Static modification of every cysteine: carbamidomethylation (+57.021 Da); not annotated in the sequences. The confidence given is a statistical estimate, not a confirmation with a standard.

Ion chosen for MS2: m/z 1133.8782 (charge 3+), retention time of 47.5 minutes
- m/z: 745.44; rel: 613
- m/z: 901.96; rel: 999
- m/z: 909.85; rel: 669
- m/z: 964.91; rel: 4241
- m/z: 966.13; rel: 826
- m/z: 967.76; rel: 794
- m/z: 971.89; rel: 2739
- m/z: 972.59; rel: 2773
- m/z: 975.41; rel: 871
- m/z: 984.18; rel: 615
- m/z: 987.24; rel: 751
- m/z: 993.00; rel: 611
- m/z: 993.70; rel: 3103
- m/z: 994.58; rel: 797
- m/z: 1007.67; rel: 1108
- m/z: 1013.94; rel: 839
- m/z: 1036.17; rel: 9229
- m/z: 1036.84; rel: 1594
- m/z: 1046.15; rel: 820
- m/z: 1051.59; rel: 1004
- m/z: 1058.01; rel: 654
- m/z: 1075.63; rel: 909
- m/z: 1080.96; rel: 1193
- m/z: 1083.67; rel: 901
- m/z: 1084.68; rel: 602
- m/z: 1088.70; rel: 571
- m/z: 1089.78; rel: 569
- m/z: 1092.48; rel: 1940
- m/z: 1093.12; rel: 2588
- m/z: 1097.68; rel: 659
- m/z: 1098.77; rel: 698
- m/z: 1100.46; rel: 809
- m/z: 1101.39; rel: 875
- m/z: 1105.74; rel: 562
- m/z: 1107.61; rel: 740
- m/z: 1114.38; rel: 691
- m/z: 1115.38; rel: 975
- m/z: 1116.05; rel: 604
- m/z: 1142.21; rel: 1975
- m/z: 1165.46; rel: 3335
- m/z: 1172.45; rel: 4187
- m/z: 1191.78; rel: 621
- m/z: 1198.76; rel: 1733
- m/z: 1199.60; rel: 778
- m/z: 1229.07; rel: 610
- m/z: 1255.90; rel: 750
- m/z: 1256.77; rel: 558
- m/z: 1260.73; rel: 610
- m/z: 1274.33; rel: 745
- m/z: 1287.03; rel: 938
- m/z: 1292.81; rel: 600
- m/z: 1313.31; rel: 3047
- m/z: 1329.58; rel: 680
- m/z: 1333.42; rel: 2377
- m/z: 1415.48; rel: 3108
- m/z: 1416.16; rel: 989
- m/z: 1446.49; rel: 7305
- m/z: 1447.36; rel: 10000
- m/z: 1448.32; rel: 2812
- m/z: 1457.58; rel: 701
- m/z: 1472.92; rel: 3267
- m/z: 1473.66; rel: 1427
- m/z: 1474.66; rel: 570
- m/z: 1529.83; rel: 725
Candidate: DLNLDGFNDIVIGAPLEDDHGGAVYIYHGSGR (0.90)
Elemental formula: C150H223N41O50
Monoisotopic mass: 3398.6167 Da
Error: -1.2 ppm
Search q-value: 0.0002
Source protein: Integrin alpha-1 (ITGA1, F6SHD8)
Protein positions: 608-639
Species: Equus caballus
Measured neutral mass: 3398.613 Da
Residues whose order the peaks leave open: D1-L4, G6-F7, N8-D9, P15-D19, H20-A23, V24-R32
Annotated peaks: 971.89 [y18^2+], 1007.67 [y19^2+], 1013.94 [b19^2+], 1036.17 [y20^2+], 1051.59 [y9], 1083.67 [y21-H2O^2+], 1092.48 [y21^2+], 1100.46 [b10-NH3], 1142.21 [y22^2+], 1198.76 [y23^2+], 1313.31 [y25^2+], 1329.58 [b12], 1415.48 [y27^2+], 1457.58 [b14], 1472.92 [y28^2+]

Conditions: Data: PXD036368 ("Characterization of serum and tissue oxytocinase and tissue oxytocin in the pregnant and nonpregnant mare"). Species sampled: Equus caballus. Protein digestion was performed with trypsin. Mass spectrometer: Orbitrap Fusion. Expect fragment mass errors of up to 0.5 m/z.